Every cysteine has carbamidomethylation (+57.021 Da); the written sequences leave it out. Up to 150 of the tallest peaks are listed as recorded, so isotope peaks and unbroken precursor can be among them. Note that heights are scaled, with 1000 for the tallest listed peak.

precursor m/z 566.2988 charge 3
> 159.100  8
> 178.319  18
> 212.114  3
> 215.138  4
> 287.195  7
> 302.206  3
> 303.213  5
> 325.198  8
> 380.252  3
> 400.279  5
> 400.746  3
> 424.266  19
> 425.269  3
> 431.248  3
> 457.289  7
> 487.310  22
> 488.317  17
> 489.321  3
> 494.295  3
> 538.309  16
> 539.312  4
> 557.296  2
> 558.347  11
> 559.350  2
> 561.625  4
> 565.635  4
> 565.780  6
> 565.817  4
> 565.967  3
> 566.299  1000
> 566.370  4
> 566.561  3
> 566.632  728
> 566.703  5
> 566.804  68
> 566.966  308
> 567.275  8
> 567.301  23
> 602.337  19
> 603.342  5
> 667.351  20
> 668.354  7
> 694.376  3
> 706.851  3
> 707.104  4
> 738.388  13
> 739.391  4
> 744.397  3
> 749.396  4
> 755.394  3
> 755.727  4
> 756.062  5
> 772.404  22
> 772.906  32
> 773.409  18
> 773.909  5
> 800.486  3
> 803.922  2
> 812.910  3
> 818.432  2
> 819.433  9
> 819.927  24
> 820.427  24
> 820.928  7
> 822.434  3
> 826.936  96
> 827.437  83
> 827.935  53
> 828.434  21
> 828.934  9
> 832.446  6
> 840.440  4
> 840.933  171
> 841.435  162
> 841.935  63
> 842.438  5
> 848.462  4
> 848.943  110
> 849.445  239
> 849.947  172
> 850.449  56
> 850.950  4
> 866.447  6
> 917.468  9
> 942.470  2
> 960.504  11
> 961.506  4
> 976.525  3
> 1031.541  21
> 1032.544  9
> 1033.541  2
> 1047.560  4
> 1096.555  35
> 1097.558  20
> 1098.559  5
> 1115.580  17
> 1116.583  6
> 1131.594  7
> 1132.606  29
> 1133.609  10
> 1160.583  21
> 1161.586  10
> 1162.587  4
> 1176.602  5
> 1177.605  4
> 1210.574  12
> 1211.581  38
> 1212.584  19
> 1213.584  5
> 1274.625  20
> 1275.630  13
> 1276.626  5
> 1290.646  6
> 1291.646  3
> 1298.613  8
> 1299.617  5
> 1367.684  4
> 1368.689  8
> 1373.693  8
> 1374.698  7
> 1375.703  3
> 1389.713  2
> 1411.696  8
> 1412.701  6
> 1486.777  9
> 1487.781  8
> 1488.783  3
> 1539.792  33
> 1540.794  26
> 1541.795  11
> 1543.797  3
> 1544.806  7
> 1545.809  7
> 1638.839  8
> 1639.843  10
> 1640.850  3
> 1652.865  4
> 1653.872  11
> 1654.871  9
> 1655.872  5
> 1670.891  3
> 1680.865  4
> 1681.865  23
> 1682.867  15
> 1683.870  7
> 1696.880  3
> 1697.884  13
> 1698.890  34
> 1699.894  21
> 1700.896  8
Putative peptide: HGVVNEAQVMESLKR
Assignment confidence: 90%
Chemical formula: C71H121N23O23S
Monoisotopic mass: 1695.8726 Da
Precursor error: +1.1 ppm
Cleavages seen: 6 of 14
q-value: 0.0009
Residues whose order the peaks leave open: V3-E11
Fragment ions: 566.299 -> precursor+++, 566.632 -> precursor+++ 13C, 566.966 -> precursor+++ 13C2, 848.943 -> precursor++, 1211.581 -> c11, 1539.792 -> c14, 772.906 -> z14++ 13C, 1540.794 -> c14 13C, 567.301 -> precursor+++ 13C3, 772.404 -> z14++, 487.310 -> z4, 1212.584 -> c11 13C, 773.409 -> z14++ 13C2, 488.317 -> z4+H, 1210.574 -> c11-H, 1541.795 -> c14 13C2, 1486.777 -> z13, 1487.781 -> z13+H, 159.100 -> z1, 1411.696 -> c13, 1298.613 -> c12, 1544.806 -> z14+H, 287.195 -> z2, 1545.809 -> z14+H 13C, 1412.701 -> c13 13C, 773.909 -> z14++ 13C3, 1299.617 -> c12 13C, 303.213 -> y2, 1213.584 -> c11 13C2, 400.279 -> z3, 1543.797 -> z14, 1488.783 -> z13+H 13C, 1696.880 -> precursor, 489.321 -> z4+H 13C, 212.114 -> c2

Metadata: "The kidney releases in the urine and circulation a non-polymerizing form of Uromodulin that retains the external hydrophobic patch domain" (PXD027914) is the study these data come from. Recorded for this sample: organism: Homo sapiens; method: Orbitrap Fusion Lumos, trypsin digest, EThcD. The digest was prepared with trypsin. The technique used to fragment the peptides was EThcD.